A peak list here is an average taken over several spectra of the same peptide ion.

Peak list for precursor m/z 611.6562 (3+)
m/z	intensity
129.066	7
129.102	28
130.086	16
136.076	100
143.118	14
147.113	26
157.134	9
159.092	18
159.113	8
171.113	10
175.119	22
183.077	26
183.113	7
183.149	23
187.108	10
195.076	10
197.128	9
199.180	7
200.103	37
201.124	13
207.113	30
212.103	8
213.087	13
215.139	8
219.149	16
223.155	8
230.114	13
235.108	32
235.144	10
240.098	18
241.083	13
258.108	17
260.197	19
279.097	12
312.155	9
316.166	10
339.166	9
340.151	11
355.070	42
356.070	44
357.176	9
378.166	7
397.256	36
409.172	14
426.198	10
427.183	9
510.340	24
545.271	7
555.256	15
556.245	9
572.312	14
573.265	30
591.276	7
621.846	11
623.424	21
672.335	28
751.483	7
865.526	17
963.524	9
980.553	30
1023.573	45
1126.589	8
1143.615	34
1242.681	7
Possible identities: {"QEVSFVYDNQLLHLK": 0.99}
Mods: none; Cleavages seen: 12 of 14; Source protein: Membrane-bound lysozyme inhibitor of C-type lysozyme (mliC, P28224); Species: Escherichia coli
Assigned peaks: 129.102 -> y1-H2O, 130.086 -> y1-NH3, 136.076 -> immonium Y, 147.113 -> y1, 159.113 -> internal-VS-CO, 187.108 -> internal-VS, 207.113 -> internal-SF-CO, 230.114 -> a2, 235.108 -> internal-SF, 240.098 -> b2-H2O, 241.083 -> b2-NH3, 258.108 -> b2, 260.197 -> y2, 279.097 -> internal-YD, 339.166 -> b3-H2O, 340.151 -> b3-NH3, 357.176 -> b3, 378.166 -> internal-VYD, 397.256 -> y3, 426.198 -> b4-H2O, 427.183 -> b4-NH3, 510.340 -> y4, 572.312 -> y9++, 573.265 -> b5-H2O, 591.276 -> b5, 621.846 -> y10++, 623.424 -> y5, 672.335 -> b6-H2O, 751.483 -> y6, 865.526 -> y7, 963.524 -> y8-NH3, 980.553 -> y8, 1126.589 -> y9-NH3, 1143.615 -> y9, 1242.681 -> y10

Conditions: The origin of the sample is Escherichia coli. Fragmentation was carried out by HCD.